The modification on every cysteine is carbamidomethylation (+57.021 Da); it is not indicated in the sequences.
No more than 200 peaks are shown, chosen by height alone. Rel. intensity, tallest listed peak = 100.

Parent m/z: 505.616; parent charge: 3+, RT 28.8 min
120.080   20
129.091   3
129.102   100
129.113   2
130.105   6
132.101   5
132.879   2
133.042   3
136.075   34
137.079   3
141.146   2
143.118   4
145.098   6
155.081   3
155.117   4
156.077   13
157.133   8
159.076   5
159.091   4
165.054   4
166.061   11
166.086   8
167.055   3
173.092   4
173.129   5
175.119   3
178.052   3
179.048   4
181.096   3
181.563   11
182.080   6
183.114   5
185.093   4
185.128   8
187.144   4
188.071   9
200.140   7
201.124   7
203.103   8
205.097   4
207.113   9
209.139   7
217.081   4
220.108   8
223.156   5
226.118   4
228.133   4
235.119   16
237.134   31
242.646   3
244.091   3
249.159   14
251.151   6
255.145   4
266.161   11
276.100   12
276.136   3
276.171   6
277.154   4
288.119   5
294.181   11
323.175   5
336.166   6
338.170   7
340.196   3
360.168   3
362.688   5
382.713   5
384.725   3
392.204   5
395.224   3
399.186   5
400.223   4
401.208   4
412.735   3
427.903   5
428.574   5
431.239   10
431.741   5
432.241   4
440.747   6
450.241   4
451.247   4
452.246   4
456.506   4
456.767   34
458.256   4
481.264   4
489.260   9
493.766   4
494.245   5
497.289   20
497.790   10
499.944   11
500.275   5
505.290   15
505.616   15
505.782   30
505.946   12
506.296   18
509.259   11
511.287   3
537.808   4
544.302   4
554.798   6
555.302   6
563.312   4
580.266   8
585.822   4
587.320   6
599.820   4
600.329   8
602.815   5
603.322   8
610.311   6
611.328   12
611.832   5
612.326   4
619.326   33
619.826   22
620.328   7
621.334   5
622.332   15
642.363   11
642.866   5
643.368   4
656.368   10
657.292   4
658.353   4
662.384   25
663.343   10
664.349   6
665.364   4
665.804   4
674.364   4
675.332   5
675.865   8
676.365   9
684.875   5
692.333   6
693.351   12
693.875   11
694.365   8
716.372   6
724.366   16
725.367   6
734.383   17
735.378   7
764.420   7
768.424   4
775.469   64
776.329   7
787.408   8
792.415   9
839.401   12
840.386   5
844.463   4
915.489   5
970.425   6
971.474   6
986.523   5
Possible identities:
1. KADTIAKNELHKF, 0.90
Modifications: none
Elemental formula: C68H111N19O20
Calculated mass: 1513.8253 Da
Bond coverage: 8 of 12
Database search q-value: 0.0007
Source protein: Septin-11 (SEPTIN11, Q9NVA2)
Taxon: Homo sapiens
Observed mass: 1513.826 Da
Cleavage: one end was not made by the enzyme
Fragment assignments: 120.08 immonium F; 166.09 y(1)+; 183.11 b(2)-NH3+; 200.14 b(2)+; 276.17 y(2)-H2O+; 277.15 y(2)-NH3+; 294.18 y(2)+; 399.19 b(4)-NH3+; 412.74 b(8)-H2O++; 431.24 y(3)+; 432.24 y(3)+ M+1; 458.26 y(7)++; 493.77 y(8)++; 499.94 parent-NH3+++; 500.28 parent-NH3+++ M+1; 505.62 parent+++; 505.95 parent+++ M+1; 511.29 b(5)-H2O+; 600.33 b(6)+; 602.82 b(11)-NH3++; 611.33 b(11)++; 611.83 b(11)++ M+1; 658.35 y(11)++; 684.88 y(12)-H2O++; 693.88 y(12)++; 787.41 y(6)+; 915.49 y(7)+; 986.52 y(8)+

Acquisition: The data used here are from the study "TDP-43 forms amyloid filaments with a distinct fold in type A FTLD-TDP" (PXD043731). Organism: Homo sapiens. Protease: chymotrypsin. Instrument: Orbitrap Eclipse, HCD.